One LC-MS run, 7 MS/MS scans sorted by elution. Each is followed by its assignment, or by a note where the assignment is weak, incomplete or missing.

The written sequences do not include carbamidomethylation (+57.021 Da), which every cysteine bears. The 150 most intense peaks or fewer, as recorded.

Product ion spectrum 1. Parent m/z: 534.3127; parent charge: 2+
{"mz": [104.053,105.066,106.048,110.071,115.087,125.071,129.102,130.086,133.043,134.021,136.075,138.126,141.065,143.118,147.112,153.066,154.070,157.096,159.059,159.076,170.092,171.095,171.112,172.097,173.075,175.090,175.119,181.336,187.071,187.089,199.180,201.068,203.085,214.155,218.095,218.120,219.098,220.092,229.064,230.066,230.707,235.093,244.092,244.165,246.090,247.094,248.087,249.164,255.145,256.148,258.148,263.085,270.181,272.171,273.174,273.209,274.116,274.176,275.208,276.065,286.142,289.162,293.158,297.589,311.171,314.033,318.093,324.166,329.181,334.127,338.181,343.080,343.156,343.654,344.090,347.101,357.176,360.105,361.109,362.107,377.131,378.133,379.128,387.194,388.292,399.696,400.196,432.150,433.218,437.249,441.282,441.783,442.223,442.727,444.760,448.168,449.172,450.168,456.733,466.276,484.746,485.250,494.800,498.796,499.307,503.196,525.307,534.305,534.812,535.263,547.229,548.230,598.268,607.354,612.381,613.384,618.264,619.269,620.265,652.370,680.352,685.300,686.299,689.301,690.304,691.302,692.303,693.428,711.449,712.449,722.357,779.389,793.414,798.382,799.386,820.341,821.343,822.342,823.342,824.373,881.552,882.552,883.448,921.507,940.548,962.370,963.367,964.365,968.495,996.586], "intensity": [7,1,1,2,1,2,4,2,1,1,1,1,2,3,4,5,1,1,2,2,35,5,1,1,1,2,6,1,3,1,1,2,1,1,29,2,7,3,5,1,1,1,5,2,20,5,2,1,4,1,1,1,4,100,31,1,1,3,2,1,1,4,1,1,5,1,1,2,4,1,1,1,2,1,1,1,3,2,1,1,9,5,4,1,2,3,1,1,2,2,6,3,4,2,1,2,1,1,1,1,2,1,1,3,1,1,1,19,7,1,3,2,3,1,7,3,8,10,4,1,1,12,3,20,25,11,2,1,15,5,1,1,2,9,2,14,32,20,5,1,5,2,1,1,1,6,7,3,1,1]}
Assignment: ADGIVSHLKK (prob. 0.90)
Precursor error: -2.5 ppm
Bonds covered: 8 of 9
Source protein: Protein disulfide-isomerase A3 (PDIA3, P30101)
Residues the ladder does not order: S6-H7
Explained peaks:
y6: 711.449
y5: 612.381
y8++: 441.282
b3: 244.092
y6 13C: 712.449
y8: 881.552
a4: 329.181
y1: 147.112
y1-H2O: 129.102
b2: 187.071
y8++ 13C: 441.783
b4: 357.176
y9++: 498.796
y5 13C: 613.384
y8 13C: 882.552
imm H: 110.071
y1-NH3: 130.086
b8: 793.414
a2: 159.076
y3: 388.292
y2: 275.208
y9: 996.586
parent-H2O++: 525.307
b9: 921.507

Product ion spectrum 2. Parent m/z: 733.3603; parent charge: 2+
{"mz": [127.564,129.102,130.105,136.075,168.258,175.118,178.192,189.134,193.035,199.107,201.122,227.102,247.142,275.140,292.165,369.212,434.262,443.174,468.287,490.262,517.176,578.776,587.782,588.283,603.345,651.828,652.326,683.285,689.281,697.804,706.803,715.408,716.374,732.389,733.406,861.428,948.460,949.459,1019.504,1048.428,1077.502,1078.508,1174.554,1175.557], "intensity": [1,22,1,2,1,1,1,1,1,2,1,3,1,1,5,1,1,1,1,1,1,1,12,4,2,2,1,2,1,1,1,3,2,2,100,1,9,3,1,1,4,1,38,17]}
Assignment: YKPESEELTAE[Methyl]R (prob. 0.60); alternatively YKPESEELTAER[Methyl] (prob. 0.25)
Source protein: Protein disulfide-isomerase (P4HB, P07237)
Explained peaks (first sequence):
y10: 1174.554
y10 13C: 1175.557
y10++: 587.782
y8: 948.460
b2: 292.165
b9: 1077.502
y10++ 13C: 588.283
internal PE: 227.102
y8 13C: 949.459
internal PE-CO: 199.107
imm Y: 136.075
y5: 603.345
y11++: 651.828
y10-H2O++: 578.776
b2-NH3: 275.140
y4: 490.262
y11++ 13C: 652.326
b9 13C: 1078.508
y7: 861.428
y1: 175.118
internal PESE: 443.174

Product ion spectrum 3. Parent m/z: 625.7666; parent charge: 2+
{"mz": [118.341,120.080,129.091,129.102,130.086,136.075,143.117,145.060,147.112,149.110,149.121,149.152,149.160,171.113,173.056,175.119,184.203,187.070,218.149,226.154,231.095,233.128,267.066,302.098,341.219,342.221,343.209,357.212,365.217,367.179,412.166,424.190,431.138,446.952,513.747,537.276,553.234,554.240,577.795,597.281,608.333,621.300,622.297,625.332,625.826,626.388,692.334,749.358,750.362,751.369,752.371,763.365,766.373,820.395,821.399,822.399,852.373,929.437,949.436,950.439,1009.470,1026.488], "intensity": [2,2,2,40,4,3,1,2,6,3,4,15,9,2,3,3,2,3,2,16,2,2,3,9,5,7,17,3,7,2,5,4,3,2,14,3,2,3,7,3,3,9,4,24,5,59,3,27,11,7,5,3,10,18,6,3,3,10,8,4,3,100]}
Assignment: DGEEAGAYDGPR[Methyl] (prob. 0.55); alternatively DGEEAGAYD[Methyl]GPR (prob. 0.10)
Explained peaks (first sequence):
y7: 749.358
y8: 820.395
y3: 343.209
y7 13C: 750.362
y5: 621.300
b3: 302.098
y9: 949.436
y7 13C2: 751.369
y8 13C: 821.399
y7 13C3: 752.371
y9 13C: 950.439
b2: 173.056
y6: 692.334
y8 13C2: 822.399
imm Y: 136.075
b4: 431.138
a2: 145.060

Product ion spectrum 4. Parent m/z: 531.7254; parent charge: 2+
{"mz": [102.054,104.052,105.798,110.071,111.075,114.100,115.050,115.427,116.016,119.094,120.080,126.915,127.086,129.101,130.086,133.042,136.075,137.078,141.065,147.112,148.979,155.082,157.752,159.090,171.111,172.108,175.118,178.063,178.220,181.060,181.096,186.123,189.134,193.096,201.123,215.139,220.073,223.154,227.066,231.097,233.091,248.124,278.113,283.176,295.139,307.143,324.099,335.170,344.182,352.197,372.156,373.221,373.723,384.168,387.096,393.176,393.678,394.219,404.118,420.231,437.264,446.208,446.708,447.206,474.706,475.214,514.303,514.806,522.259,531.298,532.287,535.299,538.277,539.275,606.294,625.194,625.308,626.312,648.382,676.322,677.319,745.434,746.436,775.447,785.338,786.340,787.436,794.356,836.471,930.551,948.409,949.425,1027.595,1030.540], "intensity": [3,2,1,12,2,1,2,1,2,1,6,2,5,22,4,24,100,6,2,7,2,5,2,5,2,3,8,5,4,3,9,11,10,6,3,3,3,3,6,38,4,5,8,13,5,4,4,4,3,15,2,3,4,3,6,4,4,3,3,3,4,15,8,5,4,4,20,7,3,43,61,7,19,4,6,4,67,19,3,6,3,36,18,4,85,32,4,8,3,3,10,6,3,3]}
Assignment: GGYCSWYR[Methyl] (prob. 0.90)
Precursor error: -2.5 ppm
Bonds covered: 6 of 7
Source protein: Metalloproteinase inhibitor 3 (TIMP3, P35625)
Residues the ladder does not order: none
Explained peaks:
imm Y: 136.075
y5: 785.338
y4: 625.308
y5 13C: 786.340
imm C(cam): 133.042
y4 13C: 626.312
y3: 538.277
y2: 352.197
y1: 189.134
y6: 948.409
b3: 278.113
imm Y 13C: 137.078
imm W: 159.090
y2-NH3: 335.170
y5++: 393.176
internal YC: 324.099
y3 13C: 539.275
y5++ 13C: 393.678
y6++: 474.706
y1-NH3: 172.108
y5-H2O++: 384.168
b2: 115.050

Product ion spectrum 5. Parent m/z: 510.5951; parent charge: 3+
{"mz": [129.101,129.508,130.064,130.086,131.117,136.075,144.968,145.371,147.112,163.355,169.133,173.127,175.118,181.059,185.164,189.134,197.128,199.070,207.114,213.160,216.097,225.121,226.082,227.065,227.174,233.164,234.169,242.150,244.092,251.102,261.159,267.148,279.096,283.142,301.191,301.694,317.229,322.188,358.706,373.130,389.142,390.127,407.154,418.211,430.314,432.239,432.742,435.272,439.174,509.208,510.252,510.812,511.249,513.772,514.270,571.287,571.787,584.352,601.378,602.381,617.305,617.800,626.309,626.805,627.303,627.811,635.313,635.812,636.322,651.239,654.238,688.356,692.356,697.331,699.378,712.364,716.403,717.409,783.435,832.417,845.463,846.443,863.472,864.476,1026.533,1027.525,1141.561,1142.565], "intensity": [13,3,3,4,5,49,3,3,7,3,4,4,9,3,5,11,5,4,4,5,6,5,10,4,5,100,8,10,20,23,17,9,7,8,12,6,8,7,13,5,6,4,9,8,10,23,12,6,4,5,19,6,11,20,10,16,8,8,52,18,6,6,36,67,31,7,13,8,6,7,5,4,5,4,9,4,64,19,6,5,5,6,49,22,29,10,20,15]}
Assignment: FLQDYFDGNLKR[Methyl] (prob. 0.50); alternatively FLQDYFDGNLK[Methyl]R (prob. 0.40)
Source protein: Protein disulfide-isomerase A3 (PDIA3, P30101)
Explained peaks (first sequence):
a2: 233.164
y10-NH3++: 626.805
y6: 716.403
y5: 601.378
y7: 863.472
imm Y: 136.075
y10-H2O++: 626.309
y10-NH3++ 13C: 627.303
y8: 1026.533
y7++: 432.239
internal DY-CO: 251.102
y7 13C: 864.476
y9: 1141.561
y8++: 513.772
internal QD: 244.092
y6 13C: 717.409
y5 13C: 602.381
b2: 261.159
y9++: 571.287
y9 13C: 1142.565
y6++: 358.706
y10++: 635.313
y5++: 301.191
y7++ 13C: 432.742
y1: 189.134
y3: 430.314
internal LQ: 242.150
y8++ 13C: 514.270
y6-NH3: 699.378
internal QDY: 407.154
y5-NH3: 584.352
y9++ 13C: 571.787
a2 13C: 234.169
y2: 317.229
y10++ 13C: 635.812
internal DY: 279.096
y7-NH3: 846.443
y5++ 13C: 301.694
internal QD-CO: 216.097
y7-H2O: 845.463

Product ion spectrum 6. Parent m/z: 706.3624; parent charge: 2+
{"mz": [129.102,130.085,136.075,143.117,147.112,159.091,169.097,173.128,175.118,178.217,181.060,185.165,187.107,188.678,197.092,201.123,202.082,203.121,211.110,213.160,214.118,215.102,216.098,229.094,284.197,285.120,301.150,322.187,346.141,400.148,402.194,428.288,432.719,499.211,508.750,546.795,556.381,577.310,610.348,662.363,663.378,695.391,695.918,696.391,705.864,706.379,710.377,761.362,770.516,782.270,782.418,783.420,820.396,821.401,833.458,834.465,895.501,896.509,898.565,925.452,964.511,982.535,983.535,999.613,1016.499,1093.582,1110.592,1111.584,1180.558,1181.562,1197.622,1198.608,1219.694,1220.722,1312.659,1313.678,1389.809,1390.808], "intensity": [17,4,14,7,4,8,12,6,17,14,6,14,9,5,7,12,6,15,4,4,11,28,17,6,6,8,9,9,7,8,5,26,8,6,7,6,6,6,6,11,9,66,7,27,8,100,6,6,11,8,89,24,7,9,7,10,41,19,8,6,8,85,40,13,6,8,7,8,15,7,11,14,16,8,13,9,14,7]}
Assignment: VNSQ[Deamidated]SLSPYLFR (prob. 0.70); alternatively VN[Deamidated]SQSLSPYLFR (prob. 0.30)
Source protein: Secreted phosphoprotein 24 (SPP2, Q13103)
Explained peaks (first sequence):
y6: 782.418
y8: 982.535
y5: 695.391
y7: 895.501
y8 13C: 983.535
y5 13C: 696.391
y6 13C: 783.420
y7 13C: 896.509
y1: 175.118
imm Y: 136.075
y10: 1198.608
y11: 1312.659
internal SL: 201.123
b2: 214.118
y2: 322.187
b3: 301.150
y9: 1111.584
b2-NH3: 197.092
internal SL-CO: 173.128
b5-H2O: 499.211
internal NS: 202.082

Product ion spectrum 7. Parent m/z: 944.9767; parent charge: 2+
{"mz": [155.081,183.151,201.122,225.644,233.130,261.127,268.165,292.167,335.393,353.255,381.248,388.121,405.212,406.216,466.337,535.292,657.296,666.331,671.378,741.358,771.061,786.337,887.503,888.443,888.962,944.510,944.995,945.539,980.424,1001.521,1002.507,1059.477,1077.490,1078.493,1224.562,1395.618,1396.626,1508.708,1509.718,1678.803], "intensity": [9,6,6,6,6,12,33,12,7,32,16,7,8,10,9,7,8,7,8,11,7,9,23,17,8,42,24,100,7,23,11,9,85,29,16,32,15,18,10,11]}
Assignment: LPGLLGNFPGPFEEE[Methyl]MK (prob. 0.25); alternatively LPGLLGNFPGPFEE[Methyl]EMK (prob. 0.25); alternatively LPGLLGNFPGPFE[Methyl]EEMK (prob. 0.20); alternatively LPGLLGNFPGPFEEEMK[Methyl] (prob. 0.10)
Explained peaks (first sequence):
y9: 1077.490
b3: 268.165
y12: 1395.618
a4: 353.255
y9 13C: 1078.493
y13: 1508.708
y16++: 888.443
b4: 381.248
y10: 1224.562
y12 13C: 1396.626
y2-NH3: 261.127
y15: 1678.803
y13 13C: 1509.718
y9-H2O: 1059.477
internal PG: 155.081
y8: 980.424
a2: 183.151

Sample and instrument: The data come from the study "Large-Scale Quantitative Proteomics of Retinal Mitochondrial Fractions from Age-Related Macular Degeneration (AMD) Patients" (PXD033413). Origin (species): Homo sapiens. Experimental condition: material: retinal pigment epithelium, organelle-enriched fraction; clinical group: no AMD (Minnesota Grading System stage 1). Peptides were produced with trypsin as the protease. Measurements were performed with Orbitrap Fusion Lumos as the instrument.